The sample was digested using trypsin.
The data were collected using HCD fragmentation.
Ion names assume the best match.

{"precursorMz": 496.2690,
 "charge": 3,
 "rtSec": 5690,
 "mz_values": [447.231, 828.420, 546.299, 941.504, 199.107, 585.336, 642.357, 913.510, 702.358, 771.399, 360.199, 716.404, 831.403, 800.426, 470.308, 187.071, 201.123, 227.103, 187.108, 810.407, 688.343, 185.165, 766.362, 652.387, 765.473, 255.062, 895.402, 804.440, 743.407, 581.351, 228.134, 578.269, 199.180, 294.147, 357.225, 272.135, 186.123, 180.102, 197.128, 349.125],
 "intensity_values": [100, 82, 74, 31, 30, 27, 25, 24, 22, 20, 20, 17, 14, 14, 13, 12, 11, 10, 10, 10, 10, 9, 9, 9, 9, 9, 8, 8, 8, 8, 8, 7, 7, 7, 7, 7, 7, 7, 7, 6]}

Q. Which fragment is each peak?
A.
- 187.071: int(GE)
- 187.108: int(VS)
- 201.123: int(SI)
- 272.135: y2-NH3
- 357.225: b3
- 360.199: y3
- 447.231: y4
- 470.308: b4
- 546.299: y5
- 585.336: b5
- 642.357: b6
- 716.404: y7
- 743.407: a7
- 771.399: b7
- 800.426: a8
- 810.407: b8-H2O
- 828.420: b8
- 913.510: a9
- 941.504: b9

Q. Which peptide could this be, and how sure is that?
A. RSIIDGEGLVSANR [0.99]

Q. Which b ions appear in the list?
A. b3, b4, b5, b6, b7, b8 and b9.